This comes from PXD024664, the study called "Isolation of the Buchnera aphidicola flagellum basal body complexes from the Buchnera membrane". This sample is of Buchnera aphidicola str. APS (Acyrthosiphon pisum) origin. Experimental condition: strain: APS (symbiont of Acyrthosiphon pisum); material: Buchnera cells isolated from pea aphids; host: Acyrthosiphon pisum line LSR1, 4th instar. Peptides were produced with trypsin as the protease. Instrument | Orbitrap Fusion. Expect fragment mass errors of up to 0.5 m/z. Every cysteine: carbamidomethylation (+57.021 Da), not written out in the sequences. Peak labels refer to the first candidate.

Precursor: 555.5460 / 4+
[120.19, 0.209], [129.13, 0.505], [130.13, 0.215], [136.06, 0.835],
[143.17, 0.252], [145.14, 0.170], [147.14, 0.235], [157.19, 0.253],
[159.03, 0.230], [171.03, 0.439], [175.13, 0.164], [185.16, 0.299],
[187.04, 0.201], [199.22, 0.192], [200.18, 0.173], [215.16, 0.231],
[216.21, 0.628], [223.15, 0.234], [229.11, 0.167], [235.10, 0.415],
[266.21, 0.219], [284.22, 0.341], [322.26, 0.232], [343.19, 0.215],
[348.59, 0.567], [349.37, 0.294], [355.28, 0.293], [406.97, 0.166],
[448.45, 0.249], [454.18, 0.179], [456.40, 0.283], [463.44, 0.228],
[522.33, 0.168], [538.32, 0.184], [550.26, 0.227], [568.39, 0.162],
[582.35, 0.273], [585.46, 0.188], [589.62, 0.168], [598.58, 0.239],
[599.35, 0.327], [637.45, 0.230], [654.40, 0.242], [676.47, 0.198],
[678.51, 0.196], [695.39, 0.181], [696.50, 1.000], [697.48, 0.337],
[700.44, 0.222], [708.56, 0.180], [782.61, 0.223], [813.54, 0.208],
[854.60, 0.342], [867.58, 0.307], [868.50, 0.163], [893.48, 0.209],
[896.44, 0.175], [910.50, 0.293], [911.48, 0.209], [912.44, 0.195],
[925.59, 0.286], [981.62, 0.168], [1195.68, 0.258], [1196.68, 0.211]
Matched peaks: 147.14 (y1 +K), 284.22 (y2 +H), 355.28 (y3 +A), 599.35 (y5 +ML), 696.50 (y6 +P), 854.60 (y8 +GT), 925.59 (y9 +A), 463.44 (y9++), 216.21 (b2 +TN), 676.47 (b6), 910.50 (b8 +YA), 1195.68 (b11 +IGD), 598.58 (b11++), 129.13 (y1-H2O), 266.21 (y2-H2O), 582.35 (y5-NH3), 893.48 (b8-NH3), 867.58 (b17-H2O++), 136.06 (imm Y), 697.48 (y6 iso1), 911.48 (b8 iso1)
Peptide call: TNIPHIYAIGDVAGTPMLAHK
Match probability: 0.99
Other contenders: -
PTMs: none; Formula: C100H159N27O28S; Calculated mass: 2218.1569 Da; Precursor mass error: -0.9 ppm; Bonds covered: 11 of 20; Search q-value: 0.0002